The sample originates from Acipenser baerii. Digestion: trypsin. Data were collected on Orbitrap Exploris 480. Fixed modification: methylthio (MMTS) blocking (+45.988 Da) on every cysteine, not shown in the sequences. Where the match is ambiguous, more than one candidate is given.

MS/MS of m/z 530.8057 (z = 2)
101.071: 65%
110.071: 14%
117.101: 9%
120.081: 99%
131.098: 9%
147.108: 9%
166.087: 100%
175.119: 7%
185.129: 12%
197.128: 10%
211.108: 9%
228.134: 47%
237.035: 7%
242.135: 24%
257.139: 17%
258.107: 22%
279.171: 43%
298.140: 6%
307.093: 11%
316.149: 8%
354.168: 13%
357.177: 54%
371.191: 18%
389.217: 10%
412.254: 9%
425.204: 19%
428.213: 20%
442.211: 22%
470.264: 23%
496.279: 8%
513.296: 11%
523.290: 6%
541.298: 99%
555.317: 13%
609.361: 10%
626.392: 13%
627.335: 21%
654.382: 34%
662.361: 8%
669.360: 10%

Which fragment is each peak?
166.09 → y1
279.17 → y2
228.13 → b2
357.18 → b3
470.26 → b4
541.30 → b5
654.38 → b6
389.22 → y3-H2O
211.11 → b2-NH3
523.29 → b5-H2O
626.39 → a6
185.13 → internal IA
258.11 → internal QE
371.19 → internal QEI
101.07 → Q immonium
120.08 → F immonium

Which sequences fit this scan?
- VQEIALQIF (99%)

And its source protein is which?
Guanylate cyclase (EOD39_8564, A0A662YZ26, Acipenser ruthenus), residues 1821 to 1829; the same sequence is also encoded elsewhere (other genes: 2).

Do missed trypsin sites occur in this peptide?
None present.